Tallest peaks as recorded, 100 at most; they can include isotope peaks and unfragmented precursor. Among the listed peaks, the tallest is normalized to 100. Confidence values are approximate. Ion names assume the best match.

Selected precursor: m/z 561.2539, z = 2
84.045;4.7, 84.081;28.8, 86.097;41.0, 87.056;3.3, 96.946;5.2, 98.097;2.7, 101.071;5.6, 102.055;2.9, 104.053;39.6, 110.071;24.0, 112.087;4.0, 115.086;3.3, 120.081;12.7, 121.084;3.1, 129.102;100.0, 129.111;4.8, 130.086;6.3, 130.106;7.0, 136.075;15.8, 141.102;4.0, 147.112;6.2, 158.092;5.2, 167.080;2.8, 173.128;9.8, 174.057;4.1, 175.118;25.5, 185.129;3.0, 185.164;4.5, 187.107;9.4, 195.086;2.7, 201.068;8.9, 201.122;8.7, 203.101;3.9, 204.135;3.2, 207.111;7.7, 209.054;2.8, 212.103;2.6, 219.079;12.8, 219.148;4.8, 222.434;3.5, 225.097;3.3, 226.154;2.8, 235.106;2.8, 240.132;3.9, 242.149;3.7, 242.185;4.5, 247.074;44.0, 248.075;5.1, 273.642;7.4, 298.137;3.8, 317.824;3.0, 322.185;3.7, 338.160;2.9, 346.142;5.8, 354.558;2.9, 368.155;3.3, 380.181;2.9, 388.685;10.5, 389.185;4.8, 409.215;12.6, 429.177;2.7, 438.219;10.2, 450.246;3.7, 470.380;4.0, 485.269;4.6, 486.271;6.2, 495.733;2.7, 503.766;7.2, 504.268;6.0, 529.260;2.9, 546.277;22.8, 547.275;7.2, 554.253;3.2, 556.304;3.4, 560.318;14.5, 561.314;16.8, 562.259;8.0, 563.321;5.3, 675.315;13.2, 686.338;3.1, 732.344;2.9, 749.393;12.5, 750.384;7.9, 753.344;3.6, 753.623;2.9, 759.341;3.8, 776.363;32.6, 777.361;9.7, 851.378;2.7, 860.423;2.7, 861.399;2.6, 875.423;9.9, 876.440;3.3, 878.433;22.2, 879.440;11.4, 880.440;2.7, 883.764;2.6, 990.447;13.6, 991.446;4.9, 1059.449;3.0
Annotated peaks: y1 +R = 175.118; y2 +F = 322.185; y3 +S = 409.215; y4 +H = 546.277; y4^2 = 273.642; y5 +E = 675.315; y5^2 = 338.160; y6 +T = 776.363; y6^2 = 388.685; y7 +V = 875.423; y7^2 = 438.219; y8 +D = 990.447; y8^2 = 495.733; b2 +MD = 247.074; b3 +V = 346.142; y1-NH3 = 158.092; y6-NH3 = 759.341; b4-H2O = 429.177; a2 = 219.079; int. TEH = 368.155; immonium E-H2O = 84.045; immonium E = 102.055; immonium M = 104.053; immonium H = 110.071; immonium R-NH3 = 112.087; immonium F = 120.081; immonium R = 129.111; immonium F 13C = 121.084; b2 13C = 248.075; y6^2 13C = 389.185; y6 13C = 777.361; y8 13C = 991.446
Assignment: MDVTEHSFR
Reliability: secure
Modified residues: none | Calculated monoisotopic mass: 1120.4971 Da | Mass error: -3.5 ppm | Intensity explained: 41% | Bond coverage: 8 of 8 | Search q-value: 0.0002 | Measured neutral mass: 1120.493 Da

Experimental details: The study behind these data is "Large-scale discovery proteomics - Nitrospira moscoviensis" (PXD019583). In terms of species, the sample is from Nitrospira moscoviensis. Digested with trypsin. Instrument | Q Exactive.